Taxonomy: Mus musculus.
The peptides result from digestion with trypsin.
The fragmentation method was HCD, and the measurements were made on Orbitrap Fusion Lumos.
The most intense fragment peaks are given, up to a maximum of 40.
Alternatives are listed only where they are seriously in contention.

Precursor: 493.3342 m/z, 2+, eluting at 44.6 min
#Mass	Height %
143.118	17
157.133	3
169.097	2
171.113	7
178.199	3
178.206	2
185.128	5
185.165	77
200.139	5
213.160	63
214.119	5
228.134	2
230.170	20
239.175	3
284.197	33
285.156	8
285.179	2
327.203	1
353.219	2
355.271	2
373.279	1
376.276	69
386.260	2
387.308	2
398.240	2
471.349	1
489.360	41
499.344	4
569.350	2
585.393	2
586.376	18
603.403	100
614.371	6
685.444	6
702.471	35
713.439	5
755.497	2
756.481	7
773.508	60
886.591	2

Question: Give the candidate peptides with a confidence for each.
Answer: {"VIAVNLK(+229.16)": 0.99}

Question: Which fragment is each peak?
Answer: int AV-CO 143.118; int IA-CO 157.133; int AV 171.113; int IA 185.128; a2 185.165; int NL-CO 200.139; b2 213.160; int VN 214.119; int NL 228.134; whole tag 230.170; b3 284.197; int AVN 285.156; int VNL 327.203; y1 376.276; int IAVN 398.240; y2-H2O 471.349; y2 489.360; y3-H2O 585.393; y3-NH3 586.376; y3 603.403; y4-NH3 685.444; y4 702.471; y5-NH3 756.481; y5 773.508; y6 886.591